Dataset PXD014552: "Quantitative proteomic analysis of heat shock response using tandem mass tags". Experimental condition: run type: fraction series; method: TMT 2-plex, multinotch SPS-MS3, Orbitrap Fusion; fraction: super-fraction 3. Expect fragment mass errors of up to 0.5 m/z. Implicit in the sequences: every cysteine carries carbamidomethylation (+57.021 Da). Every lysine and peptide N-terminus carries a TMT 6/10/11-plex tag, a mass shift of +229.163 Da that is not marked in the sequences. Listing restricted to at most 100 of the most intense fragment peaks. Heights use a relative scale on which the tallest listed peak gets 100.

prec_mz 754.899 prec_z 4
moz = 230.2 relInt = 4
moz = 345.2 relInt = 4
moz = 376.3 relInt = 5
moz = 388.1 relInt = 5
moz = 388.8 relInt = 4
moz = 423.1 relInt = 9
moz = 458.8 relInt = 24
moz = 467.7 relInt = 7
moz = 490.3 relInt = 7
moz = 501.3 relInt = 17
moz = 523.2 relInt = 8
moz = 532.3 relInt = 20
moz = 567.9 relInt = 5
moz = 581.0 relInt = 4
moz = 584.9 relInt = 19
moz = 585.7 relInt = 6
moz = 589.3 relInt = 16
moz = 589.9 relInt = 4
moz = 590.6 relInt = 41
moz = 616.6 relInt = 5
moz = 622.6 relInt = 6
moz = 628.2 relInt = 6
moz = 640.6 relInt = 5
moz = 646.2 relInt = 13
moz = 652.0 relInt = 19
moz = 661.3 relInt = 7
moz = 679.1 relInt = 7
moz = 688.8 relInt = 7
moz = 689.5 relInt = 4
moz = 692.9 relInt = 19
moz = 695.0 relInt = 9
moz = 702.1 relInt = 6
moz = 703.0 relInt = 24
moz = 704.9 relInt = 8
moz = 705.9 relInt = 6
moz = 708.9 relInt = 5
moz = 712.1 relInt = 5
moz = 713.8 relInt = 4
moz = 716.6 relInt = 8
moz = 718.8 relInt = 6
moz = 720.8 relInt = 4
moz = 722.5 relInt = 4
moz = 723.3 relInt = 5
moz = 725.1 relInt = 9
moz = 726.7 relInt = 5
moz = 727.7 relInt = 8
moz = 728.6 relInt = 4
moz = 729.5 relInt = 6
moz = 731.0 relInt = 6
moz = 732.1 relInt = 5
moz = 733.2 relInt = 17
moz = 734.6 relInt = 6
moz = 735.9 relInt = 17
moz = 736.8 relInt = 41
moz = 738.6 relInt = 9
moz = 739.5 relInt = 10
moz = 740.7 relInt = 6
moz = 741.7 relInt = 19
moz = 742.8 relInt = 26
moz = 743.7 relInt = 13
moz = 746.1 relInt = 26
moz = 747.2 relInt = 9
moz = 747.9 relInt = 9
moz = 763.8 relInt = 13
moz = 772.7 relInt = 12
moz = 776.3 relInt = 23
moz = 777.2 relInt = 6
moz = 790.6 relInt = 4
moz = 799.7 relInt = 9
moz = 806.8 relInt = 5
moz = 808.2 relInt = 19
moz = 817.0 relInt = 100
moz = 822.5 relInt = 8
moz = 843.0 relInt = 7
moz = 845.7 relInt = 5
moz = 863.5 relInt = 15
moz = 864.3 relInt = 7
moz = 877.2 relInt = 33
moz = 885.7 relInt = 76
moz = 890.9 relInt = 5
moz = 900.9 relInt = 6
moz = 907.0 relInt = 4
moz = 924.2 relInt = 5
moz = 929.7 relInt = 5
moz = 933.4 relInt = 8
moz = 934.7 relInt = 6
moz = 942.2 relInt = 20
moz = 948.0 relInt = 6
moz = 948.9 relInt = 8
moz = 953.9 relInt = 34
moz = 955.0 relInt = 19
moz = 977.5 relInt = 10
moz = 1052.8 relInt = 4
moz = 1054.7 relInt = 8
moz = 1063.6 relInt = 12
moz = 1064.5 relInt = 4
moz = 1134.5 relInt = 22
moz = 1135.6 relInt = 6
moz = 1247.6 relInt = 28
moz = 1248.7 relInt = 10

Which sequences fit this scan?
{"SAICDSAEALHNNNINSKENK": "99%"}

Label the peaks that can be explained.
- y1+, 376.3
- b2+, 388.1
- y2+, 490.3
- b3+, 501.3
- y5++ or b8++, 532.3
- y6++, 589.3
- y11+++, 590.6
- b4+, 661.3
- b11++, 692.9
- y8++, 703.0
- y16+++, 747.9
- b5+, 776.3
- b5+ isotope, 777.2
- y10++, 817.0
- b6+, 863.5
- y19+++, 877.2
- y11++, 885.7
- y12++, 942.2
- b16++ or y13++, 977.5
- y5+, 1063.6
- y5+ isotope, 1064.5
- b9+, 1134.5
- b9+ isotope, 1135.6
- b10+, 1247.6
- b10+ isotope, 1248.7

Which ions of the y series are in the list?
y1, y2, y5, y6, y8, y10, y11, y12, y16 and y19.

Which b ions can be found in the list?
b2, b3, b4, b5, b6, b9, b10 and b11.

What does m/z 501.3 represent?
The ion at m/z 501.3 is b3+, corresponding to the first 3 residues (SAI), charge 1+.